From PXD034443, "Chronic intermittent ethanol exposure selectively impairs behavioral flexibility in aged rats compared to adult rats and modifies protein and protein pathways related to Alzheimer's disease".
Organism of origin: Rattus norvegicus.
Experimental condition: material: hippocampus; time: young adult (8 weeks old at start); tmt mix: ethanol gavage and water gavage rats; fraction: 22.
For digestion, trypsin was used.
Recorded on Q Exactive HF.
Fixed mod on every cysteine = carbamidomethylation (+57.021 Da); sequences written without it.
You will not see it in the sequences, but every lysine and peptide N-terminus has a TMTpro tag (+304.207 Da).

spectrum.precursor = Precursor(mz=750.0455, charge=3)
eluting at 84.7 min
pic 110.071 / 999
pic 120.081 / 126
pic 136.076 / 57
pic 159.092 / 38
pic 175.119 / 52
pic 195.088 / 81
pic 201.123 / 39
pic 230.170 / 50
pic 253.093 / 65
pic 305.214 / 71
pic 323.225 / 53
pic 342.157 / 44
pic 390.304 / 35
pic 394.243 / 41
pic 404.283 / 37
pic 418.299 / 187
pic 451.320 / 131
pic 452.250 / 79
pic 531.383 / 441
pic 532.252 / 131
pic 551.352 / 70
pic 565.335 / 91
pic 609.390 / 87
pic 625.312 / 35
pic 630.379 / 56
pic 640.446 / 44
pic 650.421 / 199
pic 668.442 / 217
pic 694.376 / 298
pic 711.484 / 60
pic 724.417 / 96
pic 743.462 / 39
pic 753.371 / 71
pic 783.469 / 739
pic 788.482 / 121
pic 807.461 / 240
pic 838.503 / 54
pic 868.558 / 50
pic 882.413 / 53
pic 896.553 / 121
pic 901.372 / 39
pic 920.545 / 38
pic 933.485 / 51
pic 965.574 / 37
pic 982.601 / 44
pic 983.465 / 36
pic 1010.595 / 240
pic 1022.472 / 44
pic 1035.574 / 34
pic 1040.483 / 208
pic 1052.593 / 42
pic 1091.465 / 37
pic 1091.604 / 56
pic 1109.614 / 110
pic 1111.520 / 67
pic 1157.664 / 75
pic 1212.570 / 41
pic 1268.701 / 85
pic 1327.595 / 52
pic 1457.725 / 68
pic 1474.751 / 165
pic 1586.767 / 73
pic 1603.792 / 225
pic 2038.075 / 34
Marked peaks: 532.252 y5; 1091.465 y10; 418.299 b1; 531.383 b2; 668.442 b3; 783.469 b4; 896.553 b5; 1010.595 b6; 1157.664 b7; 1474.751 b10; 1603.792 b11; 1457.725 b10-NH3; 1586.767 b11-NH3; 390.304 a1; 640.446 a3; 868.558 a5; 982.601 a6; 195.088 internal-HG; 253.093 internal-HD; 342.157 internal-HGF; 110.071 immonium H; 120.081 immonium F; 305.214 cleaved tag
Best candidate: LLHDLNFSDDEIHGFTA
Confidence in the match: 99%
Alternative assignments: -
Modified residues: only the fixed ones
Formula: C95[13C]7H151N23[15N]2O32
Precursor error: +0.6 ppm
Explained intensity: 58%
Cleavages seen: 10 of 16
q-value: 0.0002
Species: Rattus norvegicus